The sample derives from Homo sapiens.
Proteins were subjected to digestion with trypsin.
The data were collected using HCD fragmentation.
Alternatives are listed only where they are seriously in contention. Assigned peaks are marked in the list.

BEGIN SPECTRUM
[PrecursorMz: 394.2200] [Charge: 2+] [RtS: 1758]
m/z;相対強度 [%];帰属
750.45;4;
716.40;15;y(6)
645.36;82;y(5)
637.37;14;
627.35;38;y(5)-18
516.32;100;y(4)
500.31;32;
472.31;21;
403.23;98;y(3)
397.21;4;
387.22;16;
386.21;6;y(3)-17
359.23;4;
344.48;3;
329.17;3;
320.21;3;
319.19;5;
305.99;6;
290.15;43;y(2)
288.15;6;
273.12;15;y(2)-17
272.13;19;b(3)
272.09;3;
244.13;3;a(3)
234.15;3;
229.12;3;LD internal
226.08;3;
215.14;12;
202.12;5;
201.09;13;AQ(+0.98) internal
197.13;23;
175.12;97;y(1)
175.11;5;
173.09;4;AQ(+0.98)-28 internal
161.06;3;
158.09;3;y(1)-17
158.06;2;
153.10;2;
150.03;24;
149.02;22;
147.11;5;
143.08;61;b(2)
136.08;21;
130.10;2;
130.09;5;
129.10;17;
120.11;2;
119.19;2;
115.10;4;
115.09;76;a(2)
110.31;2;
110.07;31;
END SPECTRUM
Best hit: AAQ(+0.98)ILDR (fairly high)
Mods: deamidation on Q3 | Formula: C33H58N10O12 | Theoretical neutral mass: 786.4236 Da | Precursor error: +2.4 ppm | Protein: tRNA wybutosine-synthesizing protein 5 (TYW5, A2RUC4) | Protein positions: 275-281 | Residues the ladder does not order: none